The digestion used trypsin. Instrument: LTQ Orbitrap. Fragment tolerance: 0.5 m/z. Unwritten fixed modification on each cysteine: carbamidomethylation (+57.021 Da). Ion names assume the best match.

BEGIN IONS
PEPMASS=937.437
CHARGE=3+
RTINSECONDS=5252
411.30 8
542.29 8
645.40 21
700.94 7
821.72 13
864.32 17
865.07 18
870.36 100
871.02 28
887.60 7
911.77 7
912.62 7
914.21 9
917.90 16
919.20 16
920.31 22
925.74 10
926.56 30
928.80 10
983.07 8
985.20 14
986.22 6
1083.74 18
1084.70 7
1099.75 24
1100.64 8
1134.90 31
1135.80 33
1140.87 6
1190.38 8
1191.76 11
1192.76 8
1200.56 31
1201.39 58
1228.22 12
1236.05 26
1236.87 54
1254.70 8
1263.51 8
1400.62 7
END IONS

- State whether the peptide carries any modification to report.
  Nope.

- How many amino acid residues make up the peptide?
  24 residues in total.

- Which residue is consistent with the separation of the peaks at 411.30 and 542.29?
  Gap 130.99: methionine (M), residue mass 131.04.

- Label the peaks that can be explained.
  {"411.30": "b4+", "542.29": "b5+", "645.40": "y5+", "700.94": "y11++", "821.72": "y13++", "870.36": "y22+++", "914.21": "y23+++", "928.80": "y15++", "985.20": "y16++", "1083.74": "b19++", "1099.75": "y18++", "1134.90": "y19++", "1140.87": "b20++", "1190.38": "b21++", "1191.76": "y20-H2O++", "1200.56": "y20++", "1236.05": "y21++", "1254.70": "b22++", "1263.51": "y10+", "1400.62": "y11+"}

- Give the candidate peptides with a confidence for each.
  AMHAMANDLTIIQHETCLDNVEQR
Conf.: 99%

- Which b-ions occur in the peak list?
  b4, b5, b19, b20, b21 and b22.

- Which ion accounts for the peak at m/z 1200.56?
  Ion: y20++. m/z: 1200.56. Corresponds to the last 20 residues (MANDLTIIQHETCLDNVEQR), charge 2+.